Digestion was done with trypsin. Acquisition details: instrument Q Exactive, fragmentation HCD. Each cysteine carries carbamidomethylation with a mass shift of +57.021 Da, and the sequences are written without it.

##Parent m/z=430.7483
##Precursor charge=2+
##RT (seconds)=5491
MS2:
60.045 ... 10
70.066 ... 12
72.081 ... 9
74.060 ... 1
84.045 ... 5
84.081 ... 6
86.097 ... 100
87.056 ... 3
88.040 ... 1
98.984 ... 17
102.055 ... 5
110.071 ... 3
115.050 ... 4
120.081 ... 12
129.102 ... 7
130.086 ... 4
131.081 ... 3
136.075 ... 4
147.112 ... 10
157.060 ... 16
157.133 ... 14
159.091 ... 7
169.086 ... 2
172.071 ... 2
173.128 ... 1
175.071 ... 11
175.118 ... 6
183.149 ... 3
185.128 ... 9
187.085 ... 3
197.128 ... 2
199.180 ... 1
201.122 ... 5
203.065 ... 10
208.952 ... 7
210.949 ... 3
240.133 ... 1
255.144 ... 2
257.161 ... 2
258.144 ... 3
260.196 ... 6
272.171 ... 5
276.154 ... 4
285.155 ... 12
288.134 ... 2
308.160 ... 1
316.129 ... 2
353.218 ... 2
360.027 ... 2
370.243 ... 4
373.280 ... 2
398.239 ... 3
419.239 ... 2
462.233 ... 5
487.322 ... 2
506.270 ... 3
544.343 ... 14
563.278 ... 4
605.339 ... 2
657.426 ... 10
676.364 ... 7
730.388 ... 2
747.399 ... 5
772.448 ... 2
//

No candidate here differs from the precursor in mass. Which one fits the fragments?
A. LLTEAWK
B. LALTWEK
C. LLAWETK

It is B, LALTWEK. The matched b and y ions number 2 for A, 7 for B and 3 for C.

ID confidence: 0.99
Labelled peaks:
imm. T 74.060
imm. E-H2O 84.045
imm. K-NH3 84.081
imm. L/I 86.097
imm. E 102.055
y1-H2O 129.102
y1-NH3 130.086
y1 147.112
a2 157.133
imm. W 159.091
b2 185.128
y2-H2O 258.144
y2 276.154
int. TW 288.134
int. WE 316.129
y3 462.233
y4 563.278
y5 676.364
y6 747.399